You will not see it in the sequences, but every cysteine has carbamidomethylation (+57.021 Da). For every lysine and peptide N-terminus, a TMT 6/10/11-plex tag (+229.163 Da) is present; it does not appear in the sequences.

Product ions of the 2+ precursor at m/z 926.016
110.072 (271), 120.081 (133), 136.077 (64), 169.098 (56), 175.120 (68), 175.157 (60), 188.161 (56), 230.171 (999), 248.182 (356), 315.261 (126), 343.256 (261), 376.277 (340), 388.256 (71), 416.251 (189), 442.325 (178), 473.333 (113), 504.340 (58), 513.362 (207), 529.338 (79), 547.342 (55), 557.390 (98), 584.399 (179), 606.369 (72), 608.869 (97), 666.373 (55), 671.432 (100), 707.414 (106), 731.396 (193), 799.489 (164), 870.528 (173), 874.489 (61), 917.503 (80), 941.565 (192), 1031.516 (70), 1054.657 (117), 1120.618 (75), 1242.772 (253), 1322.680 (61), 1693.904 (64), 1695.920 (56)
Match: WISDWNLTTEK
Conf.: fairly high, 90%
Next best: nothing close
Species: Homo sapiens
Marked peaks:
110.072 271 ?
120.081 133 ?
136.077 64 ?
169.098 56 ?
175.120 68 ?
175.157 60 ?
188.161 56 ?
230.171 999 cleaved tag
248.182 356 ?
315.261 126 ?
343.256 261 ?
376.277 340 y1
388.256 71 a1
416.251 189 b1
442.325 178 ?
473.333 113 ?
504.340 58 ?
513.362 207 ?
529.338 79 b2
547.342 55 ?
557.390 98 ?
584.399 179 ?
606.369 72 y3
608.869 97 ?
666.373 55 ?
671.432 100 ?
707.414 106 y4
731.396 193 b4
799.489 164 ?
870.528 173 ?
874.489 61 ?
917.503 80 p-NH3 2+
941.565 192 ?
1031.516 70 b6
1054.657 117 ?
1120.618 75 y7
1242.772 253 ?
1322.680 61 y9
1693.904 64 ?
1695.920 56 ?

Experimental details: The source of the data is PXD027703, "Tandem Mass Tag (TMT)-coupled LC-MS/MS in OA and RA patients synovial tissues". The sample was prepared from Homo sapiens. Sample details: run type: fraction series; material: synovial tissue; mixed groups: rheumatoid arthritis pools and osteoarthritis pools; extract: high pH reversed-phase peptide fraction. Enzymatic digestion was performed using trypsin. The mass spectrometer used was Q Exactive, with HCD as the fragmentation method.